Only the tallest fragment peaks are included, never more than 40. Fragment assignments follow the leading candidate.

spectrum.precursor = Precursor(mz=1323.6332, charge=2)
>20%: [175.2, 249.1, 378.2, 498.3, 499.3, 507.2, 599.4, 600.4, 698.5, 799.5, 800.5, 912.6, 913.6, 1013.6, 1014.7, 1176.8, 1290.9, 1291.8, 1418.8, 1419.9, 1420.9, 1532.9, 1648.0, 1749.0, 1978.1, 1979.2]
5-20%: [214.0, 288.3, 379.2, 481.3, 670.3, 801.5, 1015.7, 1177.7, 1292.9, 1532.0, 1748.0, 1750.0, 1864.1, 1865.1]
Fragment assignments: y1 +R = 175.2 | y2 +L = 288.3 | y4 +PI = 498.3 | y5 +T = 599.4 | y6 +V = 698.5 | y7 +T = 799.5 | y8 +L = 912.6 | y9 +T = 1013.6 | y10 +Y = 1176.8 | y11 +N = 1290.9 | y12 +Q = 1418.8 | y13 +I = 1532.0 | y15 +TD = 1748.0 | b2 +TM[+15.9949] = 249.1 | b3 +E = 378.2 | b4 +E = 507.2 | b5 +Y = 670.3 | y4-NH3 = 481.3 | y7 M+1 = 800.5 | y8 M+1 = 913.6 | y9 M+1 = 1014.7 | y10 M+1 = 1177.7 | y11 M+1 = 1291.8
Proposed peptide: TM[+15.9949]EEYNDTDIQNYTLTVTPILR
How sure: very strong, 99%
PTMs: oxidation on M2
Elemental formula: C114H180N28O42S
Theoretical neutral mass: 2645.2531 Da
Bond coverage: 17 of 21
Protein match: Peptidase domain protein (Ccel_2583, B8I6R9)
Protein positions: 322-343
Protein's organism: Ruminiclostridium cellulolyticum
Observed mass: 2645.252 Da

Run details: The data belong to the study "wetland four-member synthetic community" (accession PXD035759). Conditions of this sample: organism: Ruminiclostridium cellulolyticum + Desulfovibrio vulgaris + Methanospirillum hungatei + Methanosaeta concilii; strain: H10 + Hildenborough + JF-1 + GP6; material: cells (quad-culture cell pellet); medium: modified VM medium with 10 g/L cellulose. Proteolytic enzyme: trypsin. Fragmentation was carried out by HCD, with LTQ Orbitrap Elite as the instrument. MS2 resolution: low (0.5 m/z tolerance).